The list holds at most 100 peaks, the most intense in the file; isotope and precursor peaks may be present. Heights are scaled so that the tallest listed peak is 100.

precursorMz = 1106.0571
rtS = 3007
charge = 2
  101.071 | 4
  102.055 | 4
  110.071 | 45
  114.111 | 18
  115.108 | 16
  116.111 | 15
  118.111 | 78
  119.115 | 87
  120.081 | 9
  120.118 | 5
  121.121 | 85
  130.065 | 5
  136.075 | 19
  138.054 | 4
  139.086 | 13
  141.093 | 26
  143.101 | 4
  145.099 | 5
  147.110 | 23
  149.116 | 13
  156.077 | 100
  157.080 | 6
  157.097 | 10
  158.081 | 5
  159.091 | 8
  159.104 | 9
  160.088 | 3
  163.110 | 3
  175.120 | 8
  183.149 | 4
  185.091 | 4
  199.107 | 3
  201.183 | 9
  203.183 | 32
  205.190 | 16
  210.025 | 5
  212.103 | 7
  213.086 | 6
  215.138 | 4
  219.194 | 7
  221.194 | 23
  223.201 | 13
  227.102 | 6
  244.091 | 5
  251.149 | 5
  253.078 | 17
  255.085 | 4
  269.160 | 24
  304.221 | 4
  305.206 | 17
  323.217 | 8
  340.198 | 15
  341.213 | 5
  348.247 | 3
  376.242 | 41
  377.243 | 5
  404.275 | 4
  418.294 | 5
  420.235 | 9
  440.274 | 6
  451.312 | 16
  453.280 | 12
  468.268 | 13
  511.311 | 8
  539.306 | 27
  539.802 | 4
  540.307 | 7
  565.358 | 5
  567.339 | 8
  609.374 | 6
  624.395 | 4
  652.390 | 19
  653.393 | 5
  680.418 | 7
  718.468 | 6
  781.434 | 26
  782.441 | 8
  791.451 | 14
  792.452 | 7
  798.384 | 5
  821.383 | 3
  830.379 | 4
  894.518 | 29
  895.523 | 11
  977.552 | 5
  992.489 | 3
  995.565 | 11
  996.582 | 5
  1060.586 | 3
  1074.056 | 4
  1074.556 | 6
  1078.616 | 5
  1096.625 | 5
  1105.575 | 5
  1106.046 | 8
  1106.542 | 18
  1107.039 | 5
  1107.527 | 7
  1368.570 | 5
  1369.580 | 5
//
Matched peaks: y1 at 156.077, tag reporter at 119.115, tag reporter at 121.121, tag reporter at 118.111, imm(H) at 110.071, b1 at 376.242, b5 at 894.518, b2 at 539.306, b4 at 781.434, y2 at 269.160, imm(Y) at 136.075, b3 at 652.390, tag reporter at 114.111, tag reporter at 115.108, y3 at 340.198, tag reporter at 116.111, y4 at 453.280, b6 at 995.565, b5 isotope at 895.523, int. GV at 157.097, a2 at 511.311, b4 isotope at 782.441, b2 isotope at 540.307, y6 at 609.374, y1 isotope at 157.080, precursor-CH4SO(2+) isotope at 1074.556, b7 at 1096.625, b7-H2O at 1078.616, b3 isotope at 653.393, y2-H2O at 251.149, b6-H2O at 977.552, b1 isotope at 377.243, tag reporter at 120.118, a3 at 624.395, int. IT at 215.138, precursor-CH4SO(2+) at 1074.056, imm(E) at 102.055, a1 at 348.247
Best hit: [iTRAQ8plex]-AYIEITTM[Oxidation]EDDGVLAIH - 99%
Mods: an iTRAQ 8-plex tag on the N-terminus and oxidation on M8
Formula: C90[13C]7H155N22[15N]O33S
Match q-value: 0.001
Precursor neutral mass: 2210.100 Da

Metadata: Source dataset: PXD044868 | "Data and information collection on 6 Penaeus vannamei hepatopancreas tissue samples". The analysed material came from Penaeus vannamei. Recorded for this sample: material: hepatopancreas; treatment: white spot syndrome virus infection; time: 12 h post infection. The digestion used trypsin. The data come from Q Exactive HF.